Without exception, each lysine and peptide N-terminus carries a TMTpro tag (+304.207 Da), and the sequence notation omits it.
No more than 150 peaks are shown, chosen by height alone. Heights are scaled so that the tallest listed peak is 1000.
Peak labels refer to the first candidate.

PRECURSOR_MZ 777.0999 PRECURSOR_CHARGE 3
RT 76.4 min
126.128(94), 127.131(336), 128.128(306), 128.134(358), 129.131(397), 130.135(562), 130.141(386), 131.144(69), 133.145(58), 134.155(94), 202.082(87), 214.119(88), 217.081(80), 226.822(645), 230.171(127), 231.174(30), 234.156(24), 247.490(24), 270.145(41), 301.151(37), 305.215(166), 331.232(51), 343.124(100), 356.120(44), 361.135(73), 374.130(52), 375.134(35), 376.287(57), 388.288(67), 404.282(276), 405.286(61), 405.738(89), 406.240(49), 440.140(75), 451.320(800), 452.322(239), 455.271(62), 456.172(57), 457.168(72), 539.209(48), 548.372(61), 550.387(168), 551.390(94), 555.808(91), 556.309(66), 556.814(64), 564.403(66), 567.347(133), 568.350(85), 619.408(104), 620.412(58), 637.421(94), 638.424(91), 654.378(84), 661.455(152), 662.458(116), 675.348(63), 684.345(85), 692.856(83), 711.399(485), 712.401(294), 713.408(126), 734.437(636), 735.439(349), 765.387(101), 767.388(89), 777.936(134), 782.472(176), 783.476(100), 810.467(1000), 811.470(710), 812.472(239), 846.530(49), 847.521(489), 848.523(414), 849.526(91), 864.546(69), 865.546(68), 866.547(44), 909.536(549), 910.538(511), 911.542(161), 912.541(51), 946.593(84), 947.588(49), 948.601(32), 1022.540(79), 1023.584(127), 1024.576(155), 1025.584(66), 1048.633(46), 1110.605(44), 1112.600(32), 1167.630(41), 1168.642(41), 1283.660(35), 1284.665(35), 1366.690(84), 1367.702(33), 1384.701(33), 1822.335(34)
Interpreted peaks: reporter ion at 126.128; reporter ion at 127.131; reporter ion at 128.128; reporter ion at 128.134; reporter ion at 129.131; reporter ion at 130.135; reporter ion at 130.141; reporter ion at 131.144; reporter ion at 133.145; reporter ion at 134.155; NS internal at 202.082; VN internal at 214.119; DT internal at 217.081; VNS internal at 301.151; tag ion at 305.215; SGDT internal at 361.135; NSGD internal at 374.130; a1 at 376.287; b1 at 404.282; b1 M+1 at 405.286; y1 at 451.320; y1 M+1 at 452.322; y2 at 550.387; y2 M+1 at 551.390; b2 at 567.347; b2 M+1 at 568.350; y3-18 at 619.408; y3-18 M+1 at 620.412; y3 at 637.421; b3 at 654.378; b4 at 711.399; b4 M+1 at 712.401; b4 M+2 at 713.408; y4 at 734.437; y4 M+1 at 735.439; a5 at 782.472; a5 M+1 at 783.476; b5 at 810.467; b5 M+1 at 811.470; b5 M+2 at 812.472; y5 at 847.521; y5 M+1 at 848.523; y5 M+2 at 849.526; b6 at 909.536; b6 M+1 at 910.538; b6 M+2 at 911.542; b6 M+3 at 912.541; y6 at 946.593; b7 at 1023.584; b8 at 1110.605; b9 at 1167.630; b9 M+1 at 1168.642; b11-17 at 1366.690; b11-17 M+1 at 1367.702
Sequence: VYSGVVNSGDTVLN(-nh3)SVK, moderate

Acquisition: enzyme=trypsin. Instrument: Orbitrap Fusion Lumos.